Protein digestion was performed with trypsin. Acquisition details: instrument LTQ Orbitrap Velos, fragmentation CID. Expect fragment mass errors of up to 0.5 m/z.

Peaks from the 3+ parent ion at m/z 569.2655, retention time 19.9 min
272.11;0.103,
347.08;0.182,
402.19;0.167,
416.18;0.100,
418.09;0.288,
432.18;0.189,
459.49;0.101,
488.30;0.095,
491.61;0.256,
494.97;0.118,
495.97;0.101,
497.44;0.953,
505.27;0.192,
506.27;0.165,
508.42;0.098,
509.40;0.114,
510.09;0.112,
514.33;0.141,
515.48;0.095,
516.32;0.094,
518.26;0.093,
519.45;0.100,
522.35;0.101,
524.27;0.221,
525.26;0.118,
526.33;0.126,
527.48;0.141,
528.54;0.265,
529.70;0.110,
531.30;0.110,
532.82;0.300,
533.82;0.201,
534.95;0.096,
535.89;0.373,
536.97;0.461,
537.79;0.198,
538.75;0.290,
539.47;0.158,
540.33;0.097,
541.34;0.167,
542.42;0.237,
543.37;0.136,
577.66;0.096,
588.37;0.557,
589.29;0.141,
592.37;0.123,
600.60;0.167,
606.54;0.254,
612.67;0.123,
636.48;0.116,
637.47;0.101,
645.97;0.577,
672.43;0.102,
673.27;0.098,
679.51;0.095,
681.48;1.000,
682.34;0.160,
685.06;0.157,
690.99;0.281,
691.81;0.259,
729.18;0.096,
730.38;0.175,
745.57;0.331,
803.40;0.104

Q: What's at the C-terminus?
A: Arginine, R.

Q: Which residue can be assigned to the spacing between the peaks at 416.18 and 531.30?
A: A residue mass of 115.03, that of aspartate (D), matches the observed gap of 115.12.

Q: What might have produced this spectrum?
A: TDKADSGLDNEKC[+57.0215]PR (99%)

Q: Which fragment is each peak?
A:
mz,ion
272.11,y2
416.18,b4
432.18,y3
497.44,y13+++
509.40,b10++
531.30,b5
535.89,y14+++ or y9-H2O++
588.37,y10++
645.97,y11++
681.48,y12++
745.57,y13++
803.40,y6

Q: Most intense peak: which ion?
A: mz=681.48; ion=y12++; description=the last 12 residues (ADSGLDNEKCPR), charge 2+